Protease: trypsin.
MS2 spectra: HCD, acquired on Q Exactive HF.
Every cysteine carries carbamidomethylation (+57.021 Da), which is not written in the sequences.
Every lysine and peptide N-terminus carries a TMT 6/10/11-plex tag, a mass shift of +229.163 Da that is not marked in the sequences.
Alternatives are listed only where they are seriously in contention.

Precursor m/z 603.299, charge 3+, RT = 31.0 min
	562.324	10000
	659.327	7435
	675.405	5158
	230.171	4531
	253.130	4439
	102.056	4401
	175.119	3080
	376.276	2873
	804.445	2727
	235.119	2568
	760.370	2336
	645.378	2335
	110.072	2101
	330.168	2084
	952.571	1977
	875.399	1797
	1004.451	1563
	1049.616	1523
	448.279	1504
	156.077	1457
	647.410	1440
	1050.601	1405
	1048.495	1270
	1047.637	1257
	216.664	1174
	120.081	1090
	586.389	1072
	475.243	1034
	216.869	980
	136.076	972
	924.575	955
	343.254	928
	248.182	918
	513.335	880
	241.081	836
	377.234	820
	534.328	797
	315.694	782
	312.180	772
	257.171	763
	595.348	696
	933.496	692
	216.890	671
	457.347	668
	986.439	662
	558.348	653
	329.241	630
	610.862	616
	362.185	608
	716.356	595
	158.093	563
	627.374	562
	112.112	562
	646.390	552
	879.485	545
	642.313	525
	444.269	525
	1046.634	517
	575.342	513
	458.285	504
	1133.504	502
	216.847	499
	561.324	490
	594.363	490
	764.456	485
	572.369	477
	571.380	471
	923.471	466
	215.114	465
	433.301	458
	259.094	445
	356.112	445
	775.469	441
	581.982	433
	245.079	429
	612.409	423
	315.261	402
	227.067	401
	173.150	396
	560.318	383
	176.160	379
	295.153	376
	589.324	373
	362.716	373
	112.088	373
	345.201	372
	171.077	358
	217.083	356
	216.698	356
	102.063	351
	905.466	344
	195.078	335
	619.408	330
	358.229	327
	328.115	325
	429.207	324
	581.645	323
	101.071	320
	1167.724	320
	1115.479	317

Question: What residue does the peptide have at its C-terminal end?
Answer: R = arginine.

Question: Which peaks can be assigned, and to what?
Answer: 102.056 -> imm E, 110.072 -> imm H, 112.088 -> imm R-NH3, 120.081 -> imm F, 136.076 -> imm Y, 158.093 -> y1-NH3, 175.119 -> y1, 217.083 -> internal DT, 227.067 -> internal ED-H2O, 230.171 -> whole tag, 241.081 -> internal EE-H2O, 245.079 -> internal ED, 259.094 -> internal EE, 295.153 -> y2-NH3, 312.180 -> y2, 330.168 -> y5++, 377.234 -> b1, 448.279 -> b2, 475.243 -> y3, 534.328 -> a3, 562.324 -> b3, 647.410 -> a4, 659.327 -> y5, 675.405 -> b4, 760.370 -> y6, 804.445 -> b5, 875.399 -> y7, 933.496 -> b6, 986.439 -> y8-H2O, 1004.451 -> y8, 1048.495 -> b7, 1115.479 -> y9-H2O, 1133.504 -> y9

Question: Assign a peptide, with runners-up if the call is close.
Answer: FANIEEDTPSYHR (confident)